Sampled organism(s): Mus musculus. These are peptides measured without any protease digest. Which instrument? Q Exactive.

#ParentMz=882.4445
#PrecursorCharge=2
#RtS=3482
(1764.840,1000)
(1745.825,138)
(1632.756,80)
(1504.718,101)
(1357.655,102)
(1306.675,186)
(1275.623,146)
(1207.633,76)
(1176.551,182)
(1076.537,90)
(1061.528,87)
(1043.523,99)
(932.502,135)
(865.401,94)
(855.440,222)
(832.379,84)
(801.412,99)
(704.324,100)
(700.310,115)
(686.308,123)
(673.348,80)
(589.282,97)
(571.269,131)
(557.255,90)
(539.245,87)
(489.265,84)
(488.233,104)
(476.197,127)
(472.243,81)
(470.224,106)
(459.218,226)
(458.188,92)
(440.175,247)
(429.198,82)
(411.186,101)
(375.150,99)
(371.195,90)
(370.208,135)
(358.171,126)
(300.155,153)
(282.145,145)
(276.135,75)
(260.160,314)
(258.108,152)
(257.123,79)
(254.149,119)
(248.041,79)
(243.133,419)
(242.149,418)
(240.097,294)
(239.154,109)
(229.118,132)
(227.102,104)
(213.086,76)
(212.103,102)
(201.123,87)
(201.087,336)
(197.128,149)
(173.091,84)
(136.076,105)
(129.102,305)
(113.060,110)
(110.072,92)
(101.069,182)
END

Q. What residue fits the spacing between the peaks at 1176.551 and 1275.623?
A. A gap of 99.072 fits valine (V), residue mass 99.068.

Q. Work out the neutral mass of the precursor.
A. Mass (neutral) 1762.874 Da, computed as (m/z − 1.00728) × 2.

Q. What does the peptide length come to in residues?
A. Residues: 15.

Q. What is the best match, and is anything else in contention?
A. EAVEQFQKTDVTQQL (very strong)

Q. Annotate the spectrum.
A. imm Q (101.069); a2 (173.091); b2 (201.087); y2-H2O (242.149); y2-NH3 (243.133); y2 (260.160); b3-H2O (282.145); b3 (300.155); internal TQQ (358.171); y3-H2O (370.208); y3-NH3 (371.195); b4-H2O (411.186); b4 (429.198); y4-NH3 (472.243); y4 (489.265); b5-H2O (539.245); b5 (557.255); b6-H2O (686.308); b6 (704.324); b7 (832.379); y8 (932.502); b9-H2O (1043.523); b9 (1061.528); b10 (1176.551); y10 (1207.633); b11 (1275.623); b13 (1504.718)

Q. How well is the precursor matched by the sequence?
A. The calculated m/z comes out at 882.4441, for an error of +0.4 ppm.

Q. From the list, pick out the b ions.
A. b2, b3, b4, b5, b6, b7, b9, b10, b11 and b13.

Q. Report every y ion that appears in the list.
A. y2, y4, y8 and y10.

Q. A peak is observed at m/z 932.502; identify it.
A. The peak at m/z 932.502 comes from y8, that is, the last 8 residues (KTDVTQQL), charge 1+.